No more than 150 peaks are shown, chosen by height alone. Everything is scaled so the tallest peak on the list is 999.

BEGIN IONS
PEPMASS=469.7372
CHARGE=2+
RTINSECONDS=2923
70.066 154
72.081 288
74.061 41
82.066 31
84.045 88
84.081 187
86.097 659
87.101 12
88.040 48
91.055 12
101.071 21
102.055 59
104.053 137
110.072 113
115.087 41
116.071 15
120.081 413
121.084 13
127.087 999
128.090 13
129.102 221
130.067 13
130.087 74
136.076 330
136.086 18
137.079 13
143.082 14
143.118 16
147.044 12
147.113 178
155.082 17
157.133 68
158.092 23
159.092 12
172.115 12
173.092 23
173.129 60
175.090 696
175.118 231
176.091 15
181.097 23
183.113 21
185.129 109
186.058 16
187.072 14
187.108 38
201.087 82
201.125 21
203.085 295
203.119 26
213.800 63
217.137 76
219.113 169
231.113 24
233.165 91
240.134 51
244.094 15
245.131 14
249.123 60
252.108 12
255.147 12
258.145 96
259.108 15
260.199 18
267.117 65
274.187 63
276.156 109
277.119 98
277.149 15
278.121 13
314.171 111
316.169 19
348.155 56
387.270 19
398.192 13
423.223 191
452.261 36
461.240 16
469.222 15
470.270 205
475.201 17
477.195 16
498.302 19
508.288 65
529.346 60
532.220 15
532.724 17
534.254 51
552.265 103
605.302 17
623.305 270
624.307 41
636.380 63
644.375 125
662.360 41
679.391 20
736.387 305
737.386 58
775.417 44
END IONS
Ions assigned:
m/z 147.113: y1
m/z 276.156: y2
m/z 423.223: y3
m/z 552.265: y4
m/z 623.305: y5
m/z 736.387: y6
m/z 203.085: b2
m/z 316.169: b3
m/z 129.102: y1-H2O
m/z 130.087: y1-NH3
m/z 258.145: y2-H2O
m/z 534.254: y4-H2O
m/z 175.090: a2
m/z 157.133: internal LA-CO
m/z 173.092: internal AE-CO
m/z 185.129: internal LA
m/z 201.087: internal AE
m/z 217.137: internal ML-CO
m/z 245.131: internal ML
m/z 249.123: internal EF-CO
m/z 259.108: internal EF-H2O
m/z 277.119: internal EF
m/z 314.171: internal LAE
m/z 348.155: internal AEF
m/z 461.240: internal LAEF
m/z 477.195: internal AEFE
m/z 84.045: imm E-H2O
m/z 84.081: imm K-NH3
m/z 86.097: imm L/I
m/z 102.055: imm E
m/z 104.053: imm M
m/z 120.081: imm F
m/z 87.101: imm L/I iso1
m/z 121.084: imm F iso1
m/z 176.091: a2 iso1
m/z 278.121: internal EF iso1
m/z 624.307: y5 iso1
m/z 737.386: y6 iso1
Leading candidate: AMLAEFEK
Estimated probability: 99%
Modifications: none
Monoisotopic mass: 937.4579 Da
Mass error: +2.1 ppm
Share of listed intensity explained: 55%
Bonds covered: 6 of 7

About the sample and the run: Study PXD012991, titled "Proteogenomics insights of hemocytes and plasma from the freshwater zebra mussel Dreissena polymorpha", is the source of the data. The biological source of the sample is Dreissena polymorpha. The protein sample was treated with trypsin for digestion. The peptides were measured on Q Exactive.